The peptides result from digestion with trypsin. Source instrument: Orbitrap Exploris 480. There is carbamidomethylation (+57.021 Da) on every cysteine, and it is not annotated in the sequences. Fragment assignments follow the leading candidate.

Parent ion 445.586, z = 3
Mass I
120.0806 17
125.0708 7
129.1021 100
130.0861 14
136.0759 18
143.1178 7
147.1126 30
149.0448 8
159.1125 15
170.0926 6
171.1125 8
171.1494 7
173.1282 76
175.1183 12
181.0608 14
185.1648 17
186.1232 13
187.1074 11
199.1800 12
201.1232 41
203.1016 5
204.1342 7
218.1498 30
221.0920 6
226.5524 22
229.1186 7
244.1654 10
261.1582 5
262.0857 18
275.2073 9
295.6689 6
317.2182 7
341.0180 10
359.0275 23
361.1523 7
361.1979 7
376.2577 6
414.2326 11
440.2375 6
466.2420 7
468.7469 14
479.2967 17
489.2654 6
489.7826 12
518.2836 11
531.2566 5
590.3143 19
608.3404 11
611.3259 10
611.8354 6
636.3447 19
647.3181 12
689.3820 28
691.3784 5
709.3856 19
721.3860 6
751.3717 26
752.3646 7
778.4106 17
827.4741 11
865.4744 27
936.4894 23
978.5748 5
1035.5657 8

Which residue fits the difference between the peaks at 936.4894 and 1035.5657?
The spacing comes out at 99.0763. That corresponds to valine (V), residue mass 99.0684.

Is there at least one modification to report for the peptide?
Modifications to report: none.

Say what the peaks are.
175.1183  y1
466.2420  y3
636.3447  y5
751.3717  y6
440.2375  y7 2+
936.4894  y8
468.7469  y8 2+
1035.5657  y9
518.2836  y9 2+
611.3259  y11 2+
201.1232  b2
173.1282  a2
414.2326  KDGI internal
136.0759  immonium Y

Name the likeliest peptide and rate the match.
ISVVGKDGIYQR 0.99
Probable co-eluting peptide: SIVTGDLGK [z=2] - y1 147.1126, y2 204.1342, y3 317.2182, y5 489.2654, y6 590.3143, y7 689.3820